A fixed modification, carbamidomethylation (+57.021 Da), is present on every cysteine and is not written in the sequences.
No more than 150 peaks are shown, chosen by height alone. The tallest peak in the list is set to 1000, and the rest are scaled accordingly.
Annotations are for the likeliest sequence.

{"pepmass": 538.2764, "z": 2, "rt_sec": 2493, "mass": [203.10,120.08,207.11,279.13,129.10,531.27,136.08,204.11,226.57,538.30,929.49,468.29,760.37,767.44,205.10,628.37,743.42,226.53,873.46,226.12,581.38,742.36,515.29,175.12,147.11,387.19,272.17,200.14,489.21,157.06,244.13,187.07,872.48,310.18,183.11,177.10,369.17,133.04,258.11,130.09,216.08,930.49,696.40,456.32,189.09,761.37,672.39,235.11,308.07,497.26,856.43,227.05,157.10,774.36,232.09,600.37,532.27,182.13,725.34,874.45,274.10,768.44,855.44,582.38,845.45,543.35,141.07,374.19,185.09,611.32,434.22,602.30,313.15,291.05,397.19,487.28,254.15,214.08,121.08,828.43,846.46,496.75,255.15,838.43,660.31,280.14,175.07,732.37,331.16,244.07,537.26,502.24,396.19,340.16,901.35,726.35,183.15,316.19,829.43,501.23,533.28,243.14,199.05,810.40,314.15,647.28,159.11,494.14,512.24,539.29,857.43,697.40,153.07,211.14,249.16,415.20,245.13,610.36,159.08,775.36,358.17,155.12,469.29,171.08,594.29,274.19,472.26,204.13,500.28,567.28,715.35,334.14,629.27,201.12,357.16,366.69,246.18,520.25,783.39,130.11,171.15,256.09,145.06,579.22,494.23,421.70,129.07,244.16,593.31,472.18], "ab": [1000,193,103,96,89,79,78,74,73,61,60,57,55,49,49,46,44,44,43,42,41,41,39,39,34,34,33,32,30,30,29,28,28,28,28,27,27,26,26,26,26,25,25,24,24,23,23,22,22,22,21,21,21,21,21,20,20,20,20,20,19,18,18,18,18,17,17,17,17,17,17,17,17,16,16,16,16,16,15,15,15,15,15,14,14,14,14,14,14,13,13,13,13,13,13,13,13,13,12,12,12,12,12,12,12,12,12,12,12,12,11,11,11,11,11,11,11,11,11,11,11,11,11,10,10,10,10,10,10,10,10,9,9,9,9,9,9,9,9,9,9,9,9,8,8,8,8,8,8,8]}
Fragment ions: 185.09: y(2)-H2O, 203.10: y(2), 204.11: y(2) isotope, 256.09: internal DGT-H2O, 274.10: internal DGT, 316.19: y(3), 357.16: b(3)-NH3, 358.17: internal NKD, 374.19: b(3), 387.19: internal DGTL, 472.18: b(4)-NH3, 489.21: b(4), 629.27: b(6)-H2O, 647.28: b(6), 732.37: a(7), 742.36: b(7)-H2O, 760.37: b(7), 761.37: b(7) isotope, 855.44: b(8)-H2O, 856.43: b(8)-NH3, 873.46: b(8), 874.45: b(8) isotope
Top hit: MNKDGTLIPS - 98%
Modifications: none | Formula: C45H78N12O16S | Theoretical neutral mass: 1074.5379 Da | Mass error: +0.3 ppm | Intensity explained: 33% | Cleavages seen: 5 of 9 | Protein: ABC transporter substrate-binding protein (CBS1_04840, A0ABX5QRL8) | Species: Fervidobacterium changbaicum | Observed mass: 1074.538 Da | Peptide ends: one end was not made by the enzyme

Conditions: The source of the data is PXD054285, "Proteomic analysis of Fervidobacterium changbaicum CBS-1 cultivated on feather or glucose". The sample was prepared from Fervidobacterium changbaicum. Conditions of this sample: strain: CBS-1; genome: CP026721. enzyme=trypsin. Measured on Orbitrap Exploris 480.